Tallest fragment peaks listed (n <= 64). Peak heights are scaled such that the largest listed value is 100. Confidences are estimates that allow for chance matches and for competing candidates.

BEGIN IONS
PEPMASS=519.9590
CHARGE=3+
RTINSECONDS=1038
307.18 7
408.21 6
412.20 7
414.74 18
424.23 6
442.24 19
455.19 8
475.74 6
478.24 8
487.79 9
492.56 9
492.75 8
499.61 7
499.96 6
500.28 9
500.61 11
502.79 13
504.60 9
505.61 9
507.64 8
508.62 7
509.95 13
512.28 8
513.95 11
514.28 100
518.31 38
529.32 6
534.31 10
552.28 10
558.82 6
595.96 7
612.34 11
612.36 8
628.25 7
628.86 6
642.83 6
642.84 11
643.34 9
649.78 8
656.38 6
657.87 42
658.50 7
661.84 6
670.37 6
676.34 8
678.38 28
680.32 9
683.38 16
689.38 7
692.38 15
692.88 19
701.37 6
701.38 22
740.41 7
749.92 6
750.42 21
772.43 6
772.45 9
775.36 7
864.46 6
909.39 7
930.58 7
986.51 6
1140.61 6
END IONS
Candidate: RSPTLGASNRPFVR
Match probability: 99%
Chemical formula: C67H112N24O19 | Measured neutral mass: 1556.855 Da | Order not shown by the fragments: P3-T4, L5-A7, S8-R10, P11-F12
Annotated peaks:
b4-H2O: 424.23
b4: 442.24
b10-NH3++: 512.28
prec-H2O+++: 513.95
prec-NH3+++: 514.28
y4: 518.31
y10++: 558.82
b12++: 642.84
y12++: 657.87
b7: 683.38
b13++: 692.38
b13++ isotope: 692.88
y13++: 701.38
y9-NH3: 986.51

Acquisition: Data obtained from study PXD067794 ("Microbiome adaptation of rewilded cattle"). Sample: Bos taurus. Experimental condition: material: feces; setting: rewilded free-ranging herd, forest and coastal foraging; extract: microbial cell protein, in-gel tryptic digest. Cleaved with trypsin. Source instrument: timsTOF Pro.